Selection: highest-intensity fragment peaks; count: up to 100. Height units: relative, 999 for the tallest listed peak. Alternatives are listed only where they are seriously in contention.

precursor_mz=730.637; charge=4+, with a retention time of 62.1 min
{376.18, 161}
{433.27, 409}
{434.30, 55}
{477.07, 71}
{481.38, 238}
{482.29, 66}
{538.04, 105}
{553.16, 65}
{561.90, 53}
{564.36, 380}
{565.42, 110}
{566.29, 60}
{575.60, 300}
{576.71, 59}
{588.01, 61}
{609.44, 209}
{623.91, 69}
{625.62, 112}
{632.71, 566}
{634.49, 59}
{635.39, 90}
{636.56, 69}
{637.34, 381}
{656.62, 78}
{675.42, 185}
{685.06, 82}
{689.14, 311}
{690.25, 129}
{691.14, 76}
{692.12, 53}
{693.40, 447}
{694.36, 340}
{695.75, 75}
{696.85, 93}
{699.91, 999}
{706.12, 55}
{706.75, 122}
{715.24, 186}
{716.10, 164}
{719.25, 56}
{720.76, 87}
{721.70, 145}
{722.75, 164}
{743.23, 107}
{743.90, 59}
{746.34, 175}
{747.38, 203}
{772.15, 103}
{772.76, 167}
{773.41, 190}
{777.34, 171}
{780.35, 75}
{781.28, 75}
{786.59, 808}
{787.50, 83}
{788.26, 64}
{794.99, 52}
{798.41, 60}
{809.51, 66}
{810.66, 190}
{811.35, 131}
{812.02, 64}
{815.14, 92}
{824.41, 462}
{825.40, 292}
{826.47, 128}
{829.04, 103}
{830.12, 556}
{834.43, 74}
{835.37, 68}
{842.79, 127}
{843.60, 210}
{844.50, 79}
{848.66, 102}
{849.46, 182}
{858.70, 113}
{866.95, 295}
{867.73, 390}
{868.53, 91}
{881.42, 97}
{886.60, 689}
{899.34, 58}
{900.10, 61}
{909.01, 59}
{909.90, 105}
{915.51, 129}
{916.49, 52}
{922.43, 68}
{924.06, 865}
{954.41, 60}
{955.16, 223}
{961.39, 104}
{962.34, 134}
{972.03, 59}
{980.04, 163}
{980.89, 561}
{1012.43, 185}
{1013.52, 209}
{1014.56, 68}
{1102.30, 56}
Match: [TMT6plex]-NYQYTLHNIDQLLIHMEMGK[TMT6plex], probability 0.99
Mods: a TMT 6/10/11-plex tag on the N-terminus and a TMT 6/10/11-plex tag on K20 | Molecular formula: C125[13C]8H209N31[15N]2O36S2 | Bonds covered: 16 of 19 | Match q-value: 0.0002 | Species: Homo sapiens
Marked peaks: y1 = 376.18 | y2 = 433.27 | y2+i = 434.30 | y6^2 = 481.38 | y3 = 564.36 | y3+i = 565.42 | b7^2 = 575.60 | b8^2 = 632.71 | b3 = 635.39 | b9^2 = 689.14 | y4 = 693.40 | y10^2 = 715.24 | b10^2 = 746.34 | y11^2 = 772.76 | b4 = 798.41 | b11^2 = 810.66 | y5 = 824.41 | y5+i = 825.40 | y12^2 = 829.04 | b18^3 = 830.12 | b12^2 = 866.95 | b5-18 = 881.42 | b5 = 899.34 | y6 = 961.39 | b14^2 = 980.04 | b6 = 1012.43

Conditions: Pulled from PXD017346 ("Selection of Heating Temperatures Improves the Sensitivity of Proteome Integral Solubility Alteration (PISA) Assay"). The sample comes from Homo sapiens. Sample details: material: cell line lysate. Protein digestion was performed with trypsin. Acquisition details: instrument Orbitrap Fusion, fragmentation CID. Fragment tolerance: 0.5 m/z.